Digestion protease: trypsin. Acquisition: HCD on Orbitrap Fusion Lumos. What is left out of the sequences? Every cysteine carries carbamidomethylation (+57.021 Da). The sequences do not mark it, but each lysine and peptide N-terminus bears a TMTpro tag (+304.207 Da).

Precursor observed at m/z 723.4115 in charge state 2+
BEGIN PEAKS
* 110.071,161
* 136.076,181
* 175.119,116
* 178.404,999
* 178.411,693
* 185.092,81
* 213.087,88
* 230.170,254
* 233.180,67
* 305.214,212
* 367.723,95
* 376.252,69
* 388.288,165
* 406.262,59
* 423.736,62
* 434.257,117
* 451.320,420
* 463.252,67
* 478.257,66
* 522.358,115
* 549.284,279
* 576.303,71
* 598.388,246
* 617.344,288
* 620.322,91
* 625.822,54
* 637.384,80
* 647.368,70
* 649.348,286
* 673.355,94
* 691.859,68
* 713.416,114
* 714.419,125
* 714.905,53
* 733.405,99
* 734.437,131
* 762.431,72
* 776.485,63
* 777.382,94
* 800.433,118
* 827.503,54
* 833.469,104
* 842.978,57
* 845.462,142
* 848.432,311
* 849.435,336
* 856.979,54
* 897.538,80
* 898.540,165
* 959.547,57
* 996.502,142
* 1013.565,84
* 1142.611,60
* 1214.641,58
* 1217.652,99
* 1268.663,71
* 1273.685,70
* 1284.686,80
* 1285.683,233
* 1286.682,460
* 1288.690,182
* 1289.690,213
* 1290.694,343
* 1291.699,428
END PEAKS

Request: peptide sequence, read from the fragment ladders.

The 2+ precursor ion, m/z 723.4115, has neutral mass 1444.808 Da.

y ladder from the C-terminus, baseline water + proton = 19.018:
y1 451.320: +432.302 = K(+304.21)
y2 598.388: +147.068 = F
y3 713.416: +115.028 = D
y5 897.538: +184.122 = a gap that fits A + L/I (order open)
What remains between the final y ion and the whole peptide (MH+)? 548.28 = a gap that fits D + E, or M(+15.99) + P, after taking off the terminal +304.21 (order open)

b series, N-terminal residue first, counted from a proton (1.007):
b1 434.257: +433.250 = E with the terminal +304.21
b2 549.284: +115.027 = D
b3 620.322: +71.038 = A
b4 733.405: +113.083 = L/I
b5 848.432: +115.027 = D
Subtract the last b ion from the whole peptide (MH+, less water): 579.37 = a gap that fits F + K(+304.21) (order open)

This spectrum was matched to EDALDFK, which has a computed mass of 1444.806 Da. The steps do not tell L from I, so the letters chosen there are not shown by the ladders.

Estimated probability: 0.99
Peak labels: whole tag = 305.21; a1+ = 406.26; b1+ = 434.26; y1+ = 451.32; b2+ = 549.28; y2+ = 598.39; b3+ = 620.32; y3+ = 713.42; b4+ = 733.41; b5+ = 848.43; b5+ M+1 = 849.44; y5+ = 897.54